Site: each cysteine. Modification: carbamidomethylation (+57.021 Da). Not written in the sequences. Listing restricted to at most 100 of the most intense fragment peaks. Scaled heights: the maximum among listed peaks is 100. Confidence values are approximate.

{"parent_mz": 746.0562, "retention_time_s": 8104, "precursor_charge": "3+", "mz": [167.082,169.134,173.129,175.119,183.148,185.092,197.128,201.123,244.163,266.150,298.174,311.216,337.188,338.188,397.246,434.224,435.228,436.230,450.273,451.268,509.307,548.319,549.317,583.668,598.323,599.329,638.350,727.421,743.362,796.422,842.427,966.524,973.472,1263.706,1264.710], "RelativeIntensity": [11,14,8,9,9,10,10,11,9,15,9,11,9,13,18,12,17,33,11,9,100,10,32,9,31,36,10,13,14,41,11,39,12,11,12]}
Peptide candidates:
1) QSTEPSIVMPSIGLSAEPPAPK (0.90)
Calculated monoisotopic mass: 2235.1457 Da; Error: +0.5 ppm; Matched intensity: 54%; Backbone bonds with an ion: 8 of 21; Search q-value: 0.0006; Source protein: Microtubule-associated protein 2 (Map2, P20357); Residues: 237-258; Protein's organism: Mus musculus; Measured neutral mass: 2235.147 Da
Matched peaks:
  244.16 y2
  509.31 y5
  638.35 y6
  796.42 y8
  966.52 y10
  1263.71 y13
  743.36 b7
  842.43 b8
  973.47 b9
  298.17 y3-NH3
  167.08 internal PS-H2O
  173.13 internal SI-CO
  185.09 internal PS
  201.12 internal SI
  266.15 internal PPA
  397.25 internal PSIV
  1264.71 y13 iso1

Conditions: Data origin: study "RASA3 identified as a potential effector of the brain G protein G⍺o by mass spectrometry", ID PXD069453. This sample is of Mus musculus origin. The sample: material: whole brain lysate immunoprecipitate; treatment: anti-Gαo IP, GTPγS; dose: 100 µM nucleotide; extract: gel plug in-gel tryptic digest. Peptides were produced with trypsin as the protease. What were the spectra measured on? Q Exactive Plus.